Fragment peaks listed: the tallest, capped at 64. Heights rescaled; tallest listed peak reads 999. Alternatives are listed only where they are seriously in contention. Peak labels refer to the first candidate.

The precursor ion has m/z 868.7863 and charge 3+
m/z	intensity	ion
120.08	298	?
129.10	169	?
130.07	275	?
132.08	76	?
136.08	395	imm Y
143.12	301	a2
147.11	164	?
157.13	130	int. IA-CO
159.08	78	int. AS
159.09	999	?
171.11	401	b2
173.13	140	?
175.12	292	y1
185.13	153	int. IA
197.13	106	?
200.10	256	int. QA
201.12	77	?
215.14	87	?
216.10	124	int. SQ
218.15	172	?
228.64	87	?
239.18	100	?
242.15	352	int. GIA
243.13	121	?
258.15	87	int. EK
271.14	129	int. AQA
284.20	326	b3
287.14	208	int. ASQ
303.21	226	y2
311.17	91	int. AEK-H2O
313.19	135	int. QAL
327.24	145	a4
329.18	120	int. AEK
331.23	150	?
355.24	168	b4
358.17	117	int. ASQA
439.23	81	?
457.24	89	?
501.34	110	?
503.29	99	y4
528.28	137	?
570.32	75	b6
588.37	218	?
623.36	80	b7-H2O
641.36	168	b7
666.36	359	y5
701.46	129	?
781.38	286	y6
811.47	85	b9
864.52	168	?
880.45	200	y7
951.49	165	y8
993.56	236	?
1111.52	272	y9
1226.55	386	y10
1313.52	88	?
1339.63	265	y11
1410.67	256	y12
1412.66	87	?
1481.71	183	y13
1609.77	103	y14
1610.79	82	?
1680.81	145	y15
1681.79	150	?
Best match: IGIASQALGIAQAALDC(cam)AVDYAEKR (99%)
Modifications: carbamidomethylation on C17
Monoisotopic mass: 2603.3377 Da
Precursor error: -0.3 ppm
Matched intensity: 62%
Bonds covered: 20 of 24
Source protein: Short-chain specific acyl-CoA dehydrogenase, mitochondrial (ACADS, Q5ZL56)
Organism: Gallus gallus
Observed mass: 2603.337 Da
Order not shown by the fragments: I1-G2, S5-Q6, L8-G9, A22-E23

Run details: The sample was prepared from Gallus gallus. The sample: material: enrichment culture cell pellet from caecal digesta; treatment: 13C-labelled myo-inositol, 1 mM; dose: 1 mM; time: 8 hour incubation; medium: anaerobic minimal medium, 39 °C. The proteins underwent trypsin digestion. These are HCD spectra acquired on Q Exactive HF.